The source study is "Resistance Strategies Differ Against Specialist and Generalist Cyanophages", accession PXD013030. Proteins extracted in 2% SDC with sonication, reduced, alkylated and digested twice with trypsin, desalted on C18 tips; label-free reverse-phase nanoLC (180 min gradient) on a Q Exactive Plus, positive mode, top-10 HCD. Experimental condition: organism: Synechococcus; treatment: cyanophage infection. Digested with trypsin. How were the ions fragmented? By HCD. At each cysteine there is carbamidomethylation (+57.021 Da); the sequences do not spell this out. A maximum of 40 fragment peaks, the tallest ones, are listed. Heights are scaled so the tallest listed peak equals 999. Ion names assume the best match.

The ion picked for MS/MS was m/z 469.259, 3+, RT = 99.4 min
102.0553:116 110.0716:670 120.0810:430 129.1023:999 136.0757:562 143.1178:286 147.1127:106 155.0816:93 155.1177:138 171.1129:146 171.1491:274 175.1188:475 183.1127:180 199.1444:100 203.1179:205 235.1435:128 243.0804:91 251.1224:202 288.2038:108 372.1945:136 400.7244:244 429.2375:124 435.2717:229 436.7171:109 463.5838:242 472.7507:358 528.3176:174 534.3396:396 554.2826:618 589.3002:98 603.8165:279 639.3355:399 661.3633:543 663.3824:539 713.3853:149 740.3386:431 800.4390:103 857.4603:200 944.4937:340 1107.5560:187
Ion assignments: y1 175.12, y2 288.20, y3 435.27, y4 534.34, y5 663.38, y6 800.44, y6++ 400.72, y7 857.46, y7++ 429.24, y8 944.49, y8++ 472.75, y9 1107.56, y9++ 554.28, y10++ 603.82, y11++ 639.34, b7++ 372.19, b8++ 436.72, b2-NH3 183.11, b6-NH3 589.30, parent-NH3+++ 463.58, AV-CO internal 143.12, AV internal 171.11, immonium E 102.06, immonium H 110.07, immonium F 120.08, immonium Y 136.08
Candidate: KAVYSGHEVFLR 99%
Mods: none
Elemental formula: C65H100N18O17
Explained intensity: 68%
Backbone bonds with an ion: 11 of 11